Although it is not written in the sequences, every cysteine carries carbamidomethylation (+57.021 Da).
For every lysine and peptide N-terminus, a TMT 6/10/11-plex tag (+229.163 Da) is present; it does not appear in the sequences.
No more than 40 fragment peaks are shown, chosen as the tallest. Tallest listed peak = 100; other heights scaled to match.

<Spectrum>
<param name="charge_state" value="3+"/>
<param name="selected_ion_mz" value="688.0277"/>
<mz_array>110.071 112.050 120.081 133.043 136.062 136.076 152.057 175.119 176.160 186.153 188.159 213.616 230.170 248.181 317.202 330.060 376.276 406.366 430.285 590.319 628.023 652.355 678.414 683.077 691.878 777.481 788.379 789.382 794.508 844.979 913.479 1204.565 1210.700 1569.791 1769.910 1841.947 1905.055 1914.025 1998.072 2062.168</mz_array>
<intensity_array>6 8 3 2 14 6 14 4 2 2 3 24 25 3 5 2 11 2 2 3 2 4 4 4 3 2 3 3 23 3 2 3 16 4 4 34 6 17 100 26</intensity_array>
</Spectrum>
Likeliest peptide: SLCM(ox)DTSLDVYRK (99%)
Molecular formula: C82[13C]8H150N20[15N]2O28S2 | Protein: Dehydrogenase/reductase SDR family member 7 (DHRS7, Q9Y394) | Position in protein: 145-157 | Species: Homo sapiens | Measured neutral mass: 2061.061 Da | Residues the ladder does not order: M4-D5, T6-D9, V10-R12
Ion assignments: 376.276 -> y1; 794.508 -> y4; 1210.700 -> y8; 317.202 -> b1; 430.285 -> b2; 590.319 -> b3; 678.414 -> y3-NH3; 777.481 -> y4-NH3; 788.379 -> b5-CH4SO; 1204.565 -> b9-CH4SO; 133.043 -> Imm-C(cam); 136.076 -> Imm-Y; 230.170 -> whole tag

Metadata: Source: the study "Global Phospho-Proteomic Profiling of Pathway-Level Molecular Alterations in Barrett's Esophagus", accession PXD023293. The analysed material came from Homo sapiens. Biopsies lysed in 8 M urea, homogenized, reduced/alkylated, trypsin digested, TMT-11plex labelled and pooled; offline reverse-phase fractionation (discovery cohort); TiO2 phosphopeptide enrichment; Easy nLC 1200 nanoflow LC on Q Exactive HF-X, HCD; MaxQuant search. The sample: material: esophageal biopsy; multiplexed: Barrett's esophagus, paired adjacent normal and non-Barrett's control biopsies. The enzyme used for digestion was trypsin. The instrument was Q Exactive HF-X. Processing: isotope clusters collapsed and converted to charge 1; other peaks left as measured.